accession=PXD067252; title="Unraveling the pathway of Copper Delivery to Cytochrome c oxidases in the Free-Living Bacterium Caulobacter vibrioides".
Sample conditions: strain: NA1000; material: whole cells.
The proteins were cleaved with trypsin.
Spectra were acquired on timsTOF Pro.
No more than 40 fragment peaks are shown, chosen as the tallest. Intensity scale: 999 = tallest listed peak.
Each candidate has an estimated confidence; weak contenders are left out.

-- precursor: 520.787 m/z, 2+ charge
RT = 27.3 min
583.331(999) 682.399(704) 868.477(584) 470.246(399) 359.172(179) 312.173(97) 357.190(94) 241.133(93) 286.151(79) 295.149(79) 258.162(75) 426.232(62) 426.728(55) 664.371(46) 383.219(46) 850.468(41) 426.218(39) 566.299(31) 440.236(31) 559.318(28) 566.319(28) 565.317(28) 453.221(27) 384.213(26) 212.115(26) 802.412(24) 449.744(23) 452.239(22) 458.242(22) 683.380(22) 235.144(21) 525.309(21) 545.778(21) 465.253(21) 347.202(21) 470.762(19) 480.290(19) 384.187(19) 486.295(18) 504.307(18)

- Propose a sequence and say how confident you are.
  1. TAWVLSAHR (0.99)

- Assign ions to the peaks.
  312.173 y2 | 383.219 y3 | 470.246 y4 | 583.331 y5 | 682.399 y6 | 868.477 y7 | 359.172 b3 | 458.242 b4 | 295.149 y2-NH3 | 452.239 y4-H2O | 453.221 y4-NH3 | 565.317 y5-H2O | 566.299 y5-NH3 | 850.468 y7-H2O | 426.232 y7-NH3^2+ | 357.190 int. AWV

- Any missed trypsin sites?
  Zero.